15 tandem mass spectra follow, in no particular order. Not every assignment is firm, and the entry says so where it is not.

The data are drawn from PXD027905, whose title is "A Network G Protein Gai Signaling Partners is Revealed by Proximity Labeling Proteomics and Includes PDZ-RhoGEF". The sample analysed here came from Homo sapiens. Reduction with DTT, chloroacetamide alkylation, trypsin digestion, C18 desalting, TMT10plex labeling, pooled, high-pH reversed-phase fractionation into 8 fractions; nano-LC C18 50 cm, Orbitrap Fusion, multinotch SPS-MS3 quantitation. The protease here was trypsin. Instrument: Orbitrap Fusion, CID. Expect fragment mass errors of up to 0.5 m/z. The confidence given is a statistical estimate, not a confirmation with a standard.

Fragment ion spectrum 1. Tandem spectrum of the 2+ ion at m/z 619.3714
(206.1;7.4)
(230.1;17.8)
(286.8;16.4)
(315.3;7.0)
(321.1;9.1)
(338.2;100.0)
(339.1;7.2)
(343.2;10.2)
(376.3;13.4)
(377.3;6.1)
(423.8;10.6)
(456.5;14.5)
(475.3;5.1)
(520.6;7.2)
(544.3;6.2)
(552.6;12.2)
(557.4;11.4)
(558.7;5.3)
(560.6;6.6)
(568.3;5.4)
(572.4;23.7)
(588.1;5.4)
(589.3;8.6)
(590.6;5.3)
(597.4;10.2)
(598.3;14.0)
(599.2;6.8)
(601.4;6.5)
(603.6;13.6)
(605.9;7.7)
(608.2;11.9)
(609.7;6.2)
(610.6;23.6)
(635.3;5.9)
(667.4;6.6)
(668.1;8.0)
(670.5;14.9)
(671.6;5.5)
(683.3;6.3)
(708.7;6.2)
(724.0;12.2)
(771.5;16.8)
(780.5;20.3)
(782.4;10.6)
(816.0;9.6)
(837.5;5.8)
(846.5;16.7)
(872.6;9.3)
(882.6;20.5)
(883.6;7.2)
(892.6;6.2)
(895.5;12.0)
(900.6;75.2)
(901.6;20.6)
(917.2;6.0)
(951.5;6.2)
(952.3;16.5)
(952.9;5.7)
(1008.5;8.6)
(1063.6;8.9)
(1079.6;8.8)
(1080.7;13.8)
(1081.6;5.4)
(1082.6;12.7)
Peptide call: [TMT6plex]-ILTLTEYR
Probability correct: 0.99
Mass error: +0.1 ppm
Intensity explained: 44%
Species: Homo sapiens
Precursor neutral mass: 1236.728 Da
Peak assignments: 315.3 a1 | 321.1 y2-NH3 | 338.2 y2 | 343.2 b1 | 557.4 b3 | 568.3 y4 | 610.6 precursor-H2O 2+ | 670.5 b4 | 671.6 b4 iso1 | 771.5 b5 | 782.4 y6 | 882.6 b6-H2O | 883.6 b6-H2O iso1 | 895.5 y7 | 900.6 b6 | 901.6 b6 iso1 | 1063.6 b7

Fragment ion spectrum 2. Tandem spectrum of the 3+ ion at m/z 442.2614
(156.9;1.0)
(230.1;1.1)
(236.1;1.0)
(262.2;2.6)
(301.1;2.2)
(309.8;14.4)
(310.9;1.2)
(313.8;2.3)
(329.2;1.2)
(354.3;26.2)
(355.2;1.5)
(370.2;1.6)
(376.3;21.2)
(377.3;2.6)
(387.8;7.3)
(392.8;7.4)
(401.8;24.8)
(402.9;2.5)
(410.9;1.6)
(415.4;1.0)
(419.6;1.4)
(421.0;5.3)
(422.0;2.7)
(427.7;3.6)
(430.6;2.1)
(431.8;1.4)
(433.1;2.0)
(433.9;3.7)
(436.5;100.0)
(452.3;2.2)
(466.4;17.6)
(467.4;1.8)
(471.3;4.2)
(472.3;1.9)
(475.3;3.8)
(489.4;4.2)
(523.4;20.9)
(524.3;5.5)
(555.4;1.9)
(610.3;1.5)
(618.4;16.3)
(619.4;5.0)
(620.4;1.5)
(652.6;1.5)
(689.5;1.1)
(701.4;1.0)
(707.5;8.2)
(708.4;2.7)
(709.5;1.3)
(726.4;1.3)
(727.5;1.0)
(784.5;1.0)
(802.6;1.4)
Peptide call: [TMT6plex]-LQM[Oxidation]PSFK[TMT6plex]
Probability correct: 0.99
Mass error: -0.2 ppm
Intensity explained: 81%
Species: Homo sapiens
Precursor neutral mass: 1323.762 Da
Peak assignments: 262.2 y2 2+ | 309.8 b3 2+ | 354.3 y4 2+ | 376.3 y1 | 377.3 y1 iso1 | 392.8 b5-H2O 2+ | 401.8 b5 2+ | 427.7 y5 2+ | 436.5 precursor-H2O 3+ | 466.4 b6-H2O 2+ | 471.3 b2 | 475.3 b6 2+ | 523.4 y2 | 524.3 y2 iso1 | 618.4 b3 | 619.4 b3 iso1 | 707.5 y4 | 708.4 y4 iso1

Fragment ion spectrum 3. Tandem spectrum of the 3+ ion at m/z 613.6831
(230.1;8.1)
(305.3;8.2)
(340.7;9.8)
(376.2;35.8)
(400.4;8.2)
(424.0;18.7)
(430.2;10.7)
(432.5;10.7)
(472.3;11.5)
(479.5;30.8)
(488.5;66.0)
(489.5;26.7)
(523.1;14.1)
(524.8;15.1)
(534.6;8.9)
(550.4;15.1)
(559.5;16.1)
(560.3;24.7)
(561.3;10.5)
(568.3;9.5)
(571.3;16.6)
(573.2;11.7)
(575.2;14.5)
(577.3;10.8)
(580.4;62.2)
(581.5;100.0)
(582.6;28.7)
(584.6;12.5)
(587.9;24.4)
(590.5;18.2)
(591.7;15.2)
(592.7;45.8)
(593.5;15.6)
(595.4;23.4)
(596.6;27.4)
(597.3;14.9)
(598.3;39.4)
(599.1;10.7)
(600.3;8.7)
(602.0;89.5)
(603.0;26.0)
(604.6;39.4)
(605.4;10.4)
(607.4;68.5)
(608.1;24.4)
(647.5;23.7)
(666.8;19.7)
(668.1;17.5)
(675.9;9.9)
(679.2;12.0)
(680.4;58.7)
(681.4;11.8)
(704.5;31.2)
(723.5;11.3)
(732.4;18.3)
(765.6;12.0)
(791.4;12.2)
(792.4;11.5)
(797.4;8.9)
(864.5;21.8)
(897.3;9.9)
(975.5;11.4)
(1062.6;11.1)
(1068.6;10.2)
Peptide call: [TMT6plex]-IEHAPSPSSGGTLK[TMT6plex]
Probability correct: 0.99
Mass error: -1.6 ppm
Intensity explained: 40%
Species: Homo sapiens
Precursor neutral mass: 1838.027 Da
Peak assignments: 305.3 b3 2+ | 340.7 b4 2+ | 376.2 y1 | 488.5 y8 2+ | 524.8 b8 2+ | 559.5 b9-H2O 2+ | 568.3 b9 2+ | 580.4 y10 2+ | 581.5 a3 | 587.9 b10-H2O 2+ | 590.5 y3 | 647.5 y4 | 680.4 b4 | 681.4 b4 iso1 | 704.5 y5 | 723.5 b13-H2O 2+ | 732.4 b13 2+ | 791.4 y6 | 864.5 b6 | 975.5 y8 | 1062.6 y9

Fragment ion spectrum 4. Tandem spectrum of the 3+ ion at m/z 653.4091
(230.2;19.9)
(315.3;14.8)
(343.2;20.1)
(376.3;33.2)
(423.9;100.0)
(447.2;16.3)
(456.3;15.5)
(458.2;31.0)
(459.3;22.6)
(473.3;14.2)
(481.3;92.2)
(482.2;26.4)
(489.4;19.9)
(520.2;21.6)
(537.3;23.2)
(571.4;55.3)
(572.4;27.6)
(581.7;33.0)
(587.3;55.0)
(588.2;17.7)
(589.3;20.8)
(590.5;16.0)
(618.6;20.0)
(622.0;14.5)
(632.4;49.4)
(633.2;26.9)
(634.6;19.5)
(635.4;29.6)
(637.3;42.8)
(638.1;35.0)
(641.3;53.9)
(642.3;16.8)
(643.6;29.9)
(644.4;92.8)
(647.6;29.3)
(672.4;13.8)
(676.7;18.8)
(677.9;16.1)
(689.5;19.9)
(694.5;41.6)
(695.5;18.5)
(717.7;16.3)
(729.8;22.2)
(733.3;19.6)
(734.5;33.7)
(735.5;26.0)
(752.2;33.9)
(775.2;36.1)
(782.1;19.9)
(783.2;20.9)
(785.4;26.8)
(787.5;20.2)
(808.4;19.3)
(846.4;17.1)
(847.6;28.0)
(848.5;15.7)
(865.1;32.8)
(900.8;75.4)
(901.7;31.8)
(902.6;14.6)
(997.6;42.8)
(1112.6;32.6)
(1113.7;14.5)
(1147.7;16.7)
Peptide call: [TMT6plex]-LIDTIPDDK[TMT6plex]LK[TMT6plex]
Probability correct: 0.99
Mass error: -0.7 ppm
Intensity explained: 38%
Species: Homo sapiens
Precursor neutral mass: 1957.205 Da
Peak assignments: 315.3 a1 | 343.2 b1 | 376.3 y1 | 456.3 b2 | 481.3 y4 2+ | 489.4 y2 | 571.4 b3 | 572.4 b3 iso1 | 587.3 y6 2+ | 644.4 y7 2+ | 647.6 precursor-H2O 3+ | 672.4 b4 | 694.5 y8 2+ | 752.2 y9 2+ | 783.2 b10-H2O 2+ | 785.4 b5 | 808.4 y10 2+ | 846.4 y3 | 997.6 b7 | 1112.6 b8 | 1113.7 b8 iso1

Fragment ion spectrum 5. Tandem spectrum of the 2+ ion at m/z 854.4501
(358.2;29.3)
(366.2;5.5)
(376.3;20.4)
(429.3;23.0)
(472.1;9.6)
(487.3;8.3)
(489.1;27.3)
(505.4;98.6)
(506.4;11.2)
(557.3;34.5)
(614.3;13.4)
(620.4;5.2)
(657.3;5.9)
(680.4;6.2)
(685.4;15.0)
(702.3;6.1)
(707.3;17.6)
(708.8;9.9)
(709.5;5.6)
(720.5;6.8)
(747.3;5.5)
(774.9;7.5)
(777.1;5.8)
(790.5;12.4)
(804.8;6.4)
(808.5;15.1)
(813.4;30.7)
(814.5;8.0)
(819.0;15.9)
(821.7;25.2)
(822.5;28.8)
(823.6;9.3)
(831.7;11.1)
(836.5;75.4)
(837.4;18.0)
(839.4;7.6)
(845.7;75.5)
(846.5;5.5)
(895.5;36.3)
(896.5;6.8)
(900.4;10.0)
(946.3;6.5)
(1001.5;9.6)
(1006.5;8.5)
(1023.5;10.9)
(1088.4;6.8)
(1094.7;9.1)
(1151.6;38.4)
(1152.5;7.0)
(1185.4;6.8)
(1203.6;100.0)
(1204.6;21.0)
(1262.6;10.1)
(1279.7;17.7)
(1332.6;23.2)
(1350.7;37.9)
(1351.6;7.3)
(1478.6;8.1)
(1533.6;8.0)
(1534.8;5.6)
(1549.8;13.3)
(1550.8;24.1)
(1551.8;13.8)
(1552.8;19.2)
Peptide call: [TMT6plex]-QAQGAQSTSDEK[TMT6plex]
Probability correct: 0.99
Mass error: +0.9 ppm
Intensity explained: 65%
Species: Homo sapiens
Precursor neutral mass: 1706.886 Da
Peak assignments: 358.2 b1 | 376.3 y1 | 429.3 b2 | 487.3 y2-H2O | 505.4 y2 | 506.4 y2 iso1 | 557.3 b3 | 614.3 b4 | 620.4 y3 | 657.3 a5 | 685.4 b5 | 707.3 y4 | 790.5 y5-H2O | 808.5 y5 | 813.4 b6 | 814.5 b6 iso1 | 845.7 precursor-H2O 2+ | 895.5 y6 | 896.5 y6 iso1 | 900.4 b7 | 1001.5 b8 | 1006.5 y7-NH3 | 1023.5 y7 | 1094.7 y8 | 1151.6 y9 | 1152.5 y9 iso1 | 1203.6 b10 | 1204.6 b10 iso1 | 1262.6 y10-NH3 | 1279.7 y10 | 1332.6 b11 | 1350.7 y11 | 1351.6 y11 iso1

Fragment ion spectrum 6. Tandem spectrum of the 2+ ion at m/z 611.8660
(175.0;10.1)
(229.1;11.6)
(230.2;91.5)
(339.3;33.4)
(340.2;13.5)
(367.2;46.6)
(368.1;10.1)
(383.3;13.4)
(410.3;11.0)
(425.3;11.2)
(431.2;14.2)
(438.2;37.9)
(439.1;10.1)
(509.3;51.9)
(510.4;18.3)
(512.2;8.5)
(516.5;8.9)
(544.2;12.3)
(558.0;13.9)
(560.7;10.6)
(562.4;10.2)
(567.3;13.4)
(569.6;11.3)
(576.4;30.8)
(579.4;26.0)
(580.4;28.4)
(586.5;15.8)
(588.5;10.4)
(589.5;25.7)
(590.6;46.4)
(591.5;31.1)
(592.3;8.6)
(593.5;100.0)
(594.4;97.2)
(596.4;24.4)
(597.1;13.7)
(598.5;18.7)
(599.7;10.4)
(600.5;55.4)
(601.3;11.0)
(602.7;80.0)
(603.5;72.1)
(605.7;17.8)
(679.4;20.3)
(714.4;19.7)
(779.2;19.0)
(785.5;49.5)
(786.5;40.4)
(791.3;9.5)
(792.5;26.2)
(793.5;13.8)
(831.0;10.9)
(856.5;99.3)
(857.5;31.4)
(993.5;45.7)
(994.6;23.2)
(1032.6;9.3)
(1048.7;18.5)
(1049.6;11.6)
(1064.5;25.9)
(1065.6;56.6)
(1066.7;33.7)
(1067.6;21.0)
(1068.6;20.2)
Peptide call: [TMT6plex]-HAAVALGQAR
Probability correct: 0.98
Mass error: +2.4 ppm
Intensity explained: 37%
Species: Homo sapiens
Precursor neutral mass: 1221.717 Da
Peak assignments: 175.0 y1 | 229.1 y2-NH3 | 339.3 a1 | 367.2 b1 | 368.1 b1 iso1 | 410.3 a2 | 431.2 y4 | 438.2 b2 | 439.1 b2 iso1 | 509.3 b3 | 510.4 b3 iso1 | 544.2 y5 | 580.4 a4 | 602.7 precursor-H2O 2+ | 679.4 b5 | 714.4 y7 | 785.5 y8 | 792.5 b6 | 793.5 b6 iso1 | 856.5 y9 | 857.5 y9 iso1 | 1048.7 b9 | 1049.6 b9 iso1

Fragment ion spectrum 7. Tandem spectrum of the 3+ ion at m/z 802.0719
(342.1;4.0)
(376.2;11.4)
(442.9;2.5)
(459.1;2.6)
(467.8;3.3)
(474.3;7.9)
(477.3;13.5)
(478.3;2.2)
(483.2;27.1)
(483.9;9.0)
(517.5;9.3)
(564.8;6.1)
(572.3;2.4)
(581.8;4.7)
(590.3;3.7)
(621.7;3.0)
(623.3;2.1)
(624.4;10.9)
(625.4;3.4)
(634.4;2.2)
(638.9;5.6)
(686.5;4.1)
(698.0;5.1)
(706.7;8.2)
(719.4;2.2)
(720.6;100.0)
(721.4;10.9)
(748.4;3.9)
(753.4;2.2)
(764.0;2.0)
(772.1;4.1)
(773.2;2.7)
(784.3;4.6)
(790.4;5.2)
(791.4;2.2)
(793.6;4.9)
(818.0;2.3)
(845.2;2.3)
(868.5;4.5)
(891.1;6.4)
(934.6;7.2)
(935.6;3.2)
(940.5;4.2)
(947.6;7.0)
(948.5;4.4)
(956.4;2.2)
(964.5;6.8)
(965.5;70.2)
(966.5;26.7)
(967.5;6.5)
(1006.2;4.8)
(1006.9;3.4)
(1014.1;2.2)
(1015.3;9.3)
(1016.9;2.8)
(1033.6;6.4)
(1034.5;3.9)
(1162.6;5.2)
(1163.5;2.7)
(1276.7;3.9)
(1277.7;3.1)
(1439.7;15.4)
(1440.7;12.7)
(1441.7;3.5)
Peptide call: [TMT6plex]-AFWNWVENYPDEFTK[TMT6plex]
Probability correct: 0.99
Mass error: -0.1 ppm
Intensity explained: 75%
Species: Homo sapiens
Precursor neutral mass: 2403.194 Da
Peak assignments: 376.2 y1 | 477.3 y2 | 478.3 y2 iso1 | 483.2 y6 2+ | 517.5 b6 2+ | 564.8 y7 2+ | 581.8 b7 2+ | 624.4 y3 | 625.4 y3 iso1 | 634.4 b3 | 638.9 b8 2+ | 686.5 y9 2+ | 720.6 b9 2+ | 748.4 b4 | 753.4 y4 | 868.5 y5 | 891.1 b12 2+ | 934.6 b5 | 935.6 b5 iso1 | 947.6 y6-H2O | 964.5 b13 2+ | 965.5 y6 | 966.5 y6 iso1 | 1015.3 b14 2+ | 1033.6 b6 | 1034.5 b6 iso1 | 1162.6 b7 | 1163.5 b7 iso1 | 1276.7 b8 | 1277.7 b8 iso1 | 1439.7 b9 | 1440.7 b9 iso1

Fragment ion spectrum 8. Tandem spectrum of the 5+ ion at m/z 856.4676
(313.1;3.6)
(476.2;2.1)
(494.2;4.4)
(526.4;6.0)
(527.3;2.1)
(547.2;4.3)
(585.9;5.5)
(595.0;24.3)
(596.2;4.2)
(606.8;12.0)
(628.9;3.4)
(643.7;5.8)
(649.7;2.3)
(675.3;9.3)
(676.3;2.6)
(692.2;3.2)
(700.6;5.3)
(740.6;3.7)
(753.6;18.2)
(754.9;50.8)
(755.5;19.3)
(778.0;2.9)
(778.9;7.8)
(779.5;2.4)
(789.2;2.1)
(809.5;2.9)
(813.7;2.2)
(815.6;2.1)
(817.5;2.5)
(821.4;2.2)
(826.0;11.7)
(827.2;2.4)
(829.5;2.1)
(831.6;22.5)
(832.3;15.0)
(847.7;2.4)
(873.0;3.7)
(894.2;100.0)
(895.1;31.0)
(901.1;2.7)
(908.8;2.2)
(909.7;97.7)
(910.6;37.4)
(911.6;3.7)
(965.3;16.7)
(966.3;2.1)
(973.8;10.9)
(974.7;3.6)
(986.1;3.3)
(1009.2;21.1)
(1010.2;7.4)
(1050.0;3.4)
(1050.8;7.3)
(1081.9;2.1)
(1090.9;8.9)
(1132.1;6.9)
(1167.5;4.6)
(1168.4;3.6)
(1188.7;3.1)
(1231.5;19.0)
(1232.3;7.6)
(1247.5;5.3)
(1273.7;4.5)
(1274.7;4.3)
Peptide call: [TMT6plex]-RYEPIQATPPPPPLPSQYAQPSQPVTSASLHIHSK[TMT6plex]
Probability correct: 0.90
Mass error: +0.3 ppm
Intensity explained: 47%
Species: Homo sapiens
Precursor neutral mass: 4277.302 Da
Peak assignments: 595.0 b8 2+ | 753.6 y12 2+ | 831.6 y21 3+ | 894.2 b14 2+ | 909.7 y15 2+ | 973.8 y16 2+ | 1009.2 y17 2+ | 1090.9 y18 2+ | 1188.7 b8 | 1231.5 b20 2+

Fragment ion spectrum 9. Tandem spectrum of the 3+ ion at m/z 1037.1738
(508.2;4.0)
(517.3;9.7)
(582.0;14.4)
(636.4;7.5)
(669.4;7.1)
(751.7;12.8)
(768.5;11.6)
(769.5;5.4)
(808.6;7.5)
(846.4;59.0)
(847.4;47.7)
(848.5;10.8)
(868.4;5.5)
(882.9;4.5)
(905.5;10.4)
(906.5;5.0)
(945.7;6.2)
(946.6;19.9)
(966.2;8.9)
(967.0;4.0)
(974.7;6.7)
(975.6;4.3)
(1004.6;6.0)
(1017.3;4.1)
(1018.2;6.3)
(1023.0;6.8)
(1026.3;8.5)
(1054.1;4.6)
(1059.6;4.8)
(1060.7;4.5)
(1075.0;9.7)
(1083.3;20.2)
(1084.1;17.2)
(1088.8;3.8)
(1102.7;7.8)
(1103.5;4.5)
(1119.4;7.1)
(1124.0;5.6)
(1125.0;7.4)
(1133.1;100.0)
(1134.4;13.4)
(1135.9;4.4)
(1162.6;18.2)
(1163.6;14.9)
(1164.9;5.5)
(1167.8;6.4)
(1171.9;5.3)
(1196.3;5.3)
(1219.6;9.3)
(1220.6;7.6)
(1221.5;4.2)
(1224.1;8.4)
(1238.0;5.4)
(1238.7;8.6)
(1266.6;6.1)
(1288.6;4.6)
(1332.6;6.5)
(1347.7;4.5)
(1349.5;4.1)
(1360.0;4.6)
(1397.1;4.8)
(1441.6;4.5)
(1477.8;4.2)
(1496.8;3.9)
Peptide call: [TMT6plex]-YYLVHQEPLENFQC[Carbamidomethyl]NVPLGMESGR
Probability correct: 0.99
Mass error: -0.1 ppm
Intensity explained: 36%
Species: Homo sapiens
Precursor neutral mass: 3108.500 Da
Peak assignments: 517.3 b6 2+ | 582.0 b7 2+ | 636.4 y6 | 669.4 b3 | 751.7 b10 2+ | 768.5 b4 | 769.5 b4 iso1 | 846.4 y8 | 905.5 b5 | 906.5 b5 iso1 | 974.7 y17 2+ | 1026.3 b14 2+ | 1059.6 y10 | 1083.3 b15 2+ | 1162.6 b7 | 1163.6 b7 iso1 | 1219.6 y11 | 1220.6 y11 iso1 | 1347.7 y12

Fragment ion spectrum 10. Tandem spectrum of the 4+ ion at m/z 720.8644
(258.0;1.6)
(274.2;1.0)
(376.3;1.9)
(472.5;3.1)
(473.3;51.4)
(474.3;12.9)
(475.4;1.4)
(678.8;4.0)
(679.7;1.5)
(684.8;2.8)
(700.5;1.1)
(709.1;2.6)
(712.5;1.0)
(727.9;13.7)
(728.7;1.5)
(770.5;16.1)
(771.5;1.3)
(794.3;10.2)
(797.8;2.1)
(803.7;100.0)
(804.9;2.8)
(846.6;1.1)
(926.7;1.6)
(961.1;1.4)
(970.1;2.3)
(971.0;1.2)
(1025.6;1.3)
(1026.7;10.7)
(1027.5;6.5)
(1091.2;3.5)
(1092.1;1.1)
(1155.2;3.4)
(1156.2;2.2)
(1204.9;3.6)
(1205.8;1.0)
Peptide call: [TMT6plex]-GEEETVTTLDYSHC[Carbamidomethyl]SLEQVPK[TMT6plex]
Probability correct: 0.90
Mass error: +0.7 ppm
Intensity explained: 32%
Species: Homo sapiens
Precursor neutral mass: 2879.428 Da
Peak assignments: 473.3 y2 | 474.3 y2 iso1 | 970.1 b15 2+ | 1026.7 b16 2+ | 1091.2 b17 2+ | 1155.2 b18 2+ | 1204.9 b19 2+

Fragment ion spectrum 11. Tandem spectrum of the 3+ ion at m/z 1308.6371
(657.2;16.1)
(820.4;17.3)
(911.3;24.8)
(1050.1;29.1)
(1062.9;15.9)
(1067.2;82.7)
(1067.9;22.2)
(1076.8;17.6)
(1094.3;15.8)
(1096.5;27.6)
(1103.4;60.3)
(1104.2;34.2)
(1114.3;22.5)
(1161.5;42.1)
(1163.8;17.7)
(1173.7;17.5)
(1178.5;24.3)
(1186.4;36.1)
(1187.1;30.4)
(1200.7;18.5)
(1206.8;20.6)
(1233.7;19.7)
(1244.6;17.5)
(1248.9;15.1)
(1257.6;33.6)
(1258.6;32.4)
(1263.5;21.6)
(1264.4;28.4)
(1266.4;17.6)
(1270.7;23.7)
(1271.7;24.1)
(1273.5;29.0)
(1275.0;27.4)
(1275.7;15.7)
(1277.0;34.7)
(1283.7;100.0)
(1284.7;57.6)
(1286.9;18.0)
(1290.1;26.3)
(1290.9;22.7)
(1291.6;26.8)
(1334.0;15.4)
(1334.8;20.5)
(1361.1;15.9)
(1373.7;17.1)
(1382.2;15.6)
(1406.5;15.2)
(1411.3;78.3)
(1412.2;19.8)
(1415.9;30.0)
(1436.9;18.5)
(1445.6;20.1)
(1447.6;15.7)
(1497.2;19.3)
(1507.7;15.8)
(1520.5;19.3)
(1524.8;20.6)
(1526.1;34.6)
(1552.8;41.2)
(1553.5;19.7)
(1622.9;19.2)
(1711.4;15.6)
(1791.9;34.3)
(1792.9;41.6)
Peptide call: [TMT6plex]-GPASDYGPEPTPPGPAAPAGTDTTSQLSYENYEK[TMT6plex]
Probability correct: 0.90
Mass error: +2.6 ppm
Intensity explained: 42%
Species: Homo sapiens
Precursor neutral mass: 3922.889 Da
Peak assignments: 657.2 b5 | 820.4 b6 | 911.3 y5 | 1067.2 y17 2+ | 1103.4 b9 | 1104.2 b9 iso1 | 1161.5 y7 | 1186.4 y20 2+ | 1200.7 b10 | 1263.5 y22 2+ | 1283.7 b11-H2O | 1284.7 b11-H2O iso1 | 1382.2 b27 2+ | 1411.3 y25 2+ | 1507.7 b29 2+ | 1552.8 b14 or y28 2+ | 1791.9 b17 | 1792.9 b17 iso1

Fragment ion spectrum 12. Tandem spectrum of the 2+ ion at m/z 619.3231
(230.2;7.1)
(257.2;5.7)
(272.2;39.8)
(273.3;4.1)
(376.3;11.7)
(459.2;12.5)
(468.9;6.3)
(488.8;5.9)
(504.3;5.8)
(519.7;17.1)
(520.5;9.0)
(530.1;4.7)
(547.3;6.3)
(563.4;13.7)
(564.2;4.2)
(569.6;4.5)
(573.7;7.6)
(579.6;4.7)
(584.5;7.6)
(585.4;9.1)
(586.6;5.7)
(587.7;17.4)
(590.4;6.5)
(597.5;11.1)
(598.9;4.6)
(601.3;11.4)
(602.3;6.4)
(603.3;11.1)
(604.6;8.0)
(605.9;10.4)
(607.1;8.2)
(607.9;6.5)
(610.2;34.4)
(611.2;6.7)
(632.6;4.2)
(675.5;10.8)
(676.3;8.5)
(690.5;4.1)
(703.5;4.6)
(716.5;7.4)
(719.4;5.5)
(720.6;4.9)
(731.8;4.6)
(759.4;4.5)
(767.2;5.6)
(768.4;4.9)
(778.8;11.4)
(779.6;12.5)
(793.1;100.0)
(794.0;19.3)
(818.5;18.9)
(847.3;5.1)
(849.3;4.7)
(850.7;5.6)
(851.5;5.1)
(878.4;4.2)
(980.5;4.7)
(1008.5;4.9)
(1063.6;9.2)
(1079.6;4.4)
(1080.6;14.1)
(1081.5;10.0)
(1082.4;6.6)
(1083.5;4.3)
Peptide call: [TMT6plex]-NDFLQSER
Probability correct: 0.90
Mass error: +1.2 ppm
Intensity explained: 12%
Species: Homo sapiens
Precursor neutral mass: 1236.632 Da
Peak assignments: 459.2 b2 | 610.2 precursor-H2O 2+ | 719.4 b4 | 779.6 y6 | 847.3 b5 | 1063.6 b7

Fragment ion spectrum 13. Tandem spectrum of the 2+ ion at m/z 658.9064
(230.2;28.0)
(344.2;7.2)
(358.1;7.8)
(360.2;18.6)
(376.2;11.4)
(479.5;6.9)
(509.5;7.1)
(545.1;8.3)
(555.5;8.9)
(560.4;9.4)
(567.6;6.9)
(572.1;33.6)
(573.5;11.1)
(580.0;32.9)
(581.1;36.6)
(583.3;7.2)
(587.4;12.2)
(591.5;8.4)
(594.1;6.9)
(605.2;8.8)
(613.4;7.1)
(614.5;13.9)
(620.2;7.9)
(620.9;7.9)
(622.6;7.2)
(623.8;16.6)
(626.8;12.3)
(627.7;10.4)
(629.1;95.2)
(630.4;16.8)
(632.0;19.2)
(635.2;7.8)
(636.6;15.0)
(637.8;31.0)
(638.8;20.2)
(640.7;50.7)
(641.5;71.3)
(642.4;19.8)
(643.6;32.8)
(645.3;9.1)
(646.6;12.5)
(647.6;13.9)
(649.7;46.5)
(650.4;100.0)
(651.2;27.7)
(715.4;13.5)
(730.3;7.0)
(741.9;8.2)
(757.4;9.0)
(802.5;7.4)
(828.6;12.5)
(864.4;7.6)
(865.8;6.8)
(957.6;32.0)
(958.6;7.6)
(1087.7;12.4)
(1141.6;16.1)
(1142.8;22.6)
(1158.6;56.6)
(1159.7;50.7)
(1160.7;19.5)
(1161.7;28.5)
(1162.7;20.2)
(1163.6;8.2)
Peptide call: [TMT6plex]-K[TMT6plex]QIENAR
Probability correct: 0.80
Precursor neutral mass: 1315.798 Da
Peak assignments: 360.2 y3 | 479.5 b4 2+ | 572.1 b6 2+ | 587.4 b1 | 649.7 precursor-H2O 2+ | 715.4 b2 | 730.3 y6 | 828.6 b3 | 957.6 b4 | 958.6 b4 iso1 | 1142.8 b6

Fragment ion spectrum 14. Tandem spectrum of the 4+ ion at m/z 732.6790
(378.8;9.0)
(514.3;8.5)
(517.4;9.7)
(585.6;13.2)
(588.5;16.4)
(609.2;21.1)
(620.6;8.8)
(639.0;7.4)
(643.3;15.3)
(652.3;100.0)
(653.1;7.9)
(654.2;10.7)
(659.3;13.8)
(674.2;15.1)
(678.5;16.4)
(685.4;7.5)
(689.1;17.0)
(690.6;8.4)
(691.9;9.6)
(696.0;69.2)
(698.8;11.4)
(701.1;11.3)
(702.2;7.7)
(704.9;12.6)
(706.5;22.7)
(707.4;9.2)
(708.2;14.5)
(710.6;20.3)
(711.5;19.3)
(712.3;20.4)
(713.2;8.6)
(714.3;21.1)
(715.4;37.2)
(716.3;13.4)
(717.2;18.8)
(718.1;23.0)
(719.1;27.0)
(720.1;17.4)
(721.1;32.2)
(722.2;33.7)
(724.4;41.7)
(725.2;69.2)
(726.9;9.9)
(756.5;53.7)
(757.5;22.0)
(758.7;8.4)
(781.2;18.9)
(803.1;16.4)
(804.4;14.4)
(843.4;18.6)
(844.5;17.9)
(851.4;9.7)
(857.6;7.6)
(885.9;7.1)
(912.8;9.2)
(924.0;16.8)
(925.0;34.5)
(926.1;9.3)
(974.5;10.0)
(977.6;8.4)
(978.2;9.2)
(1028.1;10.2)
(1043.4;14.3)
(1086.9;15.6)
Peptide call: [TMT6plex]-SVTK[TMT6plex]PK[TMT6plex]PLSQAEMSPAASAAIR
Probability correct: 0.99
Mass error: -0.5 ppm
Intensity explained: 29%
Species: Homo sapiens
Precursor neutral mass: 2926.687 Da
Peak assignments: 378.8 y8 2+ | 517.4 y5 or b3 | 652.3 y13 2+ or b12 3+ | 659.3 y7 | 685.4 y18 3+ | 725.2 b14 3+ | 756.5 y8 | 757.5 y8 iso1 | 843.4 y9 | 857.6 b4-NH3 | 974.5 y10 | 977.6 b12 2+ | 1043.4 b13 2+ | 1086.9 b14 2+

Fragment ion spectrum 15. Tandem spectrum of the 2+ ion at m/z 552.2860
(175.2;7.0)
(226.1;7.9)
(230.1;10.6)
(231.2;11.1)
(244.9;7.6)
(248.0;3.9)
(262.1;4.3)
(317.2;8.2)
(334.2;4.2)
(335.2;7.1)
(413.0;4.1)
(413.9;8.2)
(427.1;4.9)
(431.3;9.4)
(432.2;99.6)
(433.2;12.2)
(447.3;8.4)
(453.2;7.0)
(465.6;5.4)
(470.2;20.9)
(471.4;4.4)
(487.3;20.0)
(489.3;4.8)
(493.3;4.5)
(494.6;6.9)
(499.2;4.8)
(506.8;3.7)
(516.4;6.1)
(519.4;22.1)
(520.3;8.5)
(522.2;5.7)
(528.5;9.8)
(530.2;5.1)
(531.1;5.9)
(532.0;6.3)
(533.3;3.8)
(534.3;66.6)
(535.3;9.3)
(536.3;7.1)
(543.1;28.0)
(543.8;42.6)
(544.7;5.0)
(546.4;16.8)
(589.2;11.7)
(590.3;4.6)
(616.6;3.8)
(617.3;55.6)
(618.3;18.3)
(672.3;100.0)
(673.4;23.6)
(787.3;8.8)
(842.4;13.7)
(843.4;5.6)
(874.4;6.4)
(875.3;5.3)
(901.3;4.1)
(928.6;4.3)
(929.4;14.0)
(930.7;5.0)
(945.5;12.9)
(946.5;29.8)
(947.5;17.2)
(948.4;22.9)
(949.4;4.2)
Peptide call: [TMT6plex]-SDGGAPQSR
Probability correct: 0.99
Mass error: +0.4 ppm
Intensity explained: 51%
Species: Homo sapiens
Precursor neutral mass: 1102.557 Da
Peak assignments: 175.2 y1 | 262.1 y2 | 317.2 b1 | 432.2 b2 | 433.2 b2 iso1 | 470.2 y4-NH3 | 471.4 y4-NH3 iso1 | 487.3 y4 | 489.3 b3 | 543.1 precursor-H2O 2+ | 546.4 b4 | 617.3 b5 | 618.3 b5 iso1 | 672.3 y7 | 673.4 y7 iso1 | 787.3 y8 | 842.4 b7 | 843.4 b7 iso1 | 929.4 b8